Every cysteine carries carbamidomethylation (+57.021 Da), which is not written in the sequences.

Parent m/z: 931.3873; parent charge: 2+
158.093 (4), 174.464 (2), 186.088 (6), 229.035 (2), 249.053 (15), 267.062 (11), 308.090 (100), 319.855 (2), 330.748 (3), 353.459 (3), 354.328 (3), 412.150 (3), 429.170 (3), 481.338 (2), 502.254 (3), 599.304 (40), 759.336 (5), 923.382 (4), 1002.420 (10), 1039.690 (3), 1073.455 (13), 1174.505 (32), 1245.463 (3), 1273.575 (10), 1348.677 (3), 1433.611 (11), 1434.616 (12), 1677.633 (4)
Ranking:
- NADGACVTADQCPPEEK [almost certain]
Modified residues: only the fixed ones; Elemental formula: C73H116N22O31S2; Monoisotopic mass: 1860.7618 Da; Matched intensity: 50%; Backbone bonds with an ion: 9 of 16; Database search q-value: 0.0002; Taxon: Ixodes scapularis
Ions assigned:
158.093 → a2
186.088 → b2
412.150 → b5-NH3
429.170 → b5
502.254 → y4
599.304 → y5
759.336 → y6
1002.420 → y8
1073.455 → y9
1174.505 → y10
1245.463 → b12-H2O
1273.575 → y11
1433.611 → y12
1434.616 → y12 M+1

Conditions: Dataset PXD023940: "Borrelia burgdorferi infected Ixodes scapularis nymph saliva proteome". Sample conditions: organism: Ixodes scapularis; material: saliva. Proteolysis: trypsin. Acquired on Q Exactive.